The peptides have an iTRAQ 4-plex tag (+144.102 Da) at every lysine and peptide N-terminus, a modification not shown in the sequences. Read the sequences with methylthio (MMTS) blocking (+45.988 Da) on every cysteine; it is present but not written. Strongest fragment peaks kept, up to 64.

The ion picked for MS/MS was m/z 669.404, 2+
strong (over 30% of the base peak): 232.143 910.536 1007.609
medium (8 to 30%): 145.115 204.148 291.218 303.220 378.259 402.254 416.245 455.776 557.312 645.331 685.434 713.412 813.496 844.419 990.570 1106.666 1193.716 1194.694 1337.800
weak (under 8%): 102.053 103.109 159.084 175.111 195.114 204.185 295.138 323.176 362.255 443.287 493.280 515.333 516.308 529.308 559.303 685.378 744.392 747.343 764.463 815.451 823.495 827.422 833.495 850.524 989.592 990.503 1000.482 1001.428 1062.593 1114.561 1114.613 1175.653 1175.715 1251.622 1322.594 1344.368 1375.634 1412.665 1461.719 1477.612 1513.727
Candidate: SVPPQGLLGLGR [0.99]
Formula: C57[13C]3H104N17[15N]O16
Cleavages seen: 8 of 11
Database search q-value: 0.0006
Observed mass: 1336.793 Da
Annotation:
ion	m/z
internal PP	195.11
a1	204.15
b1	232.14
a2	303.22
y4	402.25
y9²⁺	455.78
internal PPQGL	493.28
y5	515.33
y7	685.43
y8	813.50
b7	823.50
y9	910.54
y10-NH3	990.57
y10	1007.61
b10	1106.67
prec	1337.80

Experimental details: Organism(s): Corchorus olitorius. The study asks how the extracellular matrix (cell wall) proteome of jute seedlings changes over time after infection with the stem rot fungus Macrophomina phaseolina. An uninfected control and samples taken at 24, 48 and 96 hours post infection were labelled with iTRAQ 4-plex, pooled, split by SCX into eight fractions and analysed by LC-MS/MS, with four biological replicates described. Sample conditions: run type: fraction series; material: seedling extracellular matrix; extract: CaCl2-extracted cell wall proteins; itraq mix: uninfected control (114), Macrophomina phaseolina infected 24 h (115), 48 h (116), 96 h (117); fraction: SCX fraction 1. Digested with trypsin. MS/MS acquired on TripleTOF 6600.